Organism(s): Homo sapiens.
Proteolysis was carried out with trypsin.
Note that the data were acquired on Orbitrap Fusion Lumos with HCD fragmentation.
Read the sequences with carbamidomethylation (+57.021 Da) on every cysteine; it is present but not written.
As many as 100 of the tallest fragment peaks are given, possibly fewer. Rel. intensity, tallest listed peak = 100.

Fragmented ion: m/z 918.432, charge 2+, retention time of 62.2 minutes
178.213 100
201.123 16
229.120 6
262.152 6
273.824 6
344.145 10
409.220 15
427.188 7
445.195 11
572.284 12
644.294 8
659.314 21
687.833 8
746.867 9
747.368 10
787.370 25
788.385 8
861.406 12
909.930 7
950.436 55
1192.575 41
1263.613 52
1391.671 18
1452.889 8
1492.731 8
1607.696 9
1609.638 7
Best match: DIDTQAK(gg)YQSYFSR
Confidence in the match: 99%
Modifications: a diglycine remnant of ubiquitin on K7 | Molecular formula: C80H118N22O28 | From protein: Deubiquitinase MYSM1 (MYSM1, Q5VVJ2) | Position in protein: 669-682 | Organism: Homo sapiens | Precursor neutral mass: 1834.849 Da
Peak labels:
262.152  y2
409.220  y3
572.284  y4
659.314  y5
787.370  y6
950.436  y7
1192.575  y8
1263.613  y9
1391.671  y10
1492.731  y11
746.867  y11^2
229.120  b2
344.145  b3
445.195  b4
644.294  b6
687.833  y10-NH3^2
427.188  b4-H2O
201.123  a2
909.930  precursor-NH3^2
747.368  y11^2 isotope